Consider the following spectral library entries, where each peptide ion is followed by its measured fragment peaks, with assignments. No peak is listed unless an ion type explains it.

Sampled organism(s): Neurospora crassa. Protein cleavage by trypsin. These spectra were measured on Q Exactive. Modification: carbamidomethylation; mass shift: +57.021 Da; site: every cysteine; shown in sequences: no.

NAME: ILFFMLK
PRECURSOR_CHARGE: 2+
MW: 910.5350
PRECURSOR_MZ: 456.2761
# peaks
    104.0530, 68 "M immonium"
    120.0810, 619 "F immonium"
    129.1030, 411 "y(1)-H2O"
    130.0870, 189 "y(1)-NH3"
    147.1130, 419 "y(1)"
    199.1810, 937 "a(2)"
    217.1370, 141 "internal ML-CO"
    227.1760, 214 "b(2)"
    233.1650, 171 "internal LF-CO"
    242.1870, 128 "y(2)-H2O"
    243.1720, 24 "y(2)-NH3"
    245.1320, 63 "internal ML"
    251.1230, 105 "internal FM-CO"
    260.1970, 511 "y(2)"
    261.1600, 259 "internal LF"
    267.1500, 427 "internal FF-CO"
    279.1170, 159 "internal FM"
    295.1450, 1000 "internal FF"
    391.2380, 350 "y(3)"
    392.2000, 82 "internal FML"
    408.2280, 324 "internal LFF"
    426.1860, 425 "internal FFM"
    538.3080, 242 "y(4)"
    685.3770, 422 "y(5)"
    798.4550, 163 "y(6)"
Estimated confidence: 99%